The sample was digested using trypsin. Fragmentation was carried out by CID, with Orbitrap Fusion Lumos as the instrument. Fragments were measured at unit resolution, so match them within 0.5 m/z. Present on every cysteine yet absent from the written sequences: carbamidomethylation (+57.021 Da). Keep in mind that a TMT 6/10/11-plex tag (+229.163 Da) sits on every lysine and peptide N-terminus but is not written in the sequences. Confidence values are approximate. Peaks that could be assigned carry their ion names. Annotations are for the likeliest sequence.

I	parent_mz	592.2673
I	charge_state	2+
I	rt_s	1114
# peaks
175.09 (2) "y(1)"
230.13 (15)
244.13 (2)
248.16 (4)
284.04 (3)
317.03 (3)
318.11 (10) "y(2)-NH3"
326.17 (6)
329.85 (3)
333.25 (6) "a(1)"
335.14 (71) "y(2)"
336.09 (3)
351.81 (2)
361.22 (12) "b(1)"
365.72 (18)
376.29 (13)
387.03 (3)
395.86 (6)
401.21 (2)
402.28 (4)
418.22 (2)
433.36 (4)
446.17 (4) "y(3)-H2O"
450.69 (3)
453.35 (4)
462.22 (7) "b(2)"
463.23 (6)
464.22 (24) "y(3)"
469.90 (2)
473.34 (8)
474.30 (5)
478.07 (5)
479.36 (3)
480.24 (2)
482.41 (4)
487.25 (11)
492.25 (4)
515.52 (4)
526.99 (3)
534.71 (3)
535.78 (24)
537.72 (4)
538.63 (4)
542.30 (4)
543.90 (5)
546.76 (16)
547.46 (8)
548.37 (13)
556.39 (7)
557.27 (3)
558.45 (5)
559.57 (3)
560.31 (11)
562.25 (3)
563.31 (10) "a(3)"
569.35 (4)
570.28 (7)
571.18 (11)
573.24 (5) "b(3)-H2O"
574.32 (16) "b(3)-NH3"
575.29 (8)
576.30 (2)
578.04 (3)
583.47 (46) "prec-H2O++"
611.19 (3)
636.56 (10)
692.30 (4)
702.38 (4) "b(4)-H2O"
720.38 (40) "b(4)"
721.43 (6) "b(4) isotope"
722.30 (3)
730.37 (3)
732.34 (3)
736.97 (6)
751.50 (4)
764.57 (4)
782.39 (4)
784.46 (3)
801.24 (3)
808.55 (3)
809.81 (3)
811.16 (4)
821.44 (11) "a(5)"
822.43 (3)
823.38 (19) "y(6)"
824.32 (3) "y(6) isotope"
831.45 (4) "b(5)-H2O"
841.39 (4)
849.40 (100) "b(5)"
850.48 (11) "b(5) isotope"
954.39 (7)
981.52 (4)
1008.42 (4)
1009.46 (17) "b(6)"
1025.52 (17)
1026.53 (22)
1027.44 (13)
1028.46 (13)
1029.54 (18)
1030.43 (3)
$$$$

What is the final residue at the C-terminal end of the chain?
Arginine, written R.

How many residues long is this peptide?
Peptide length = 7 residues.

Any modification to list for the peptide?
Negative.

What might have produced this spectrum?
MTEEECR, 90%

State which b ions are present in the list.
b1, b2, b4, b5 and b6.

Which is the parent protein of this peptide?
Voltage-dependent L-type calcium channel subunit alpha-1S (Cacna1s, Q02789), residues 963 to 969.

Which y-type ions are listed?
y1, y2, y3 and y6.

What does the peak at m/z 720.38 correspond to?
The peak at m/z 720.38 comes from b(4), that is, the first 4 residues (MTEE), charge 1+.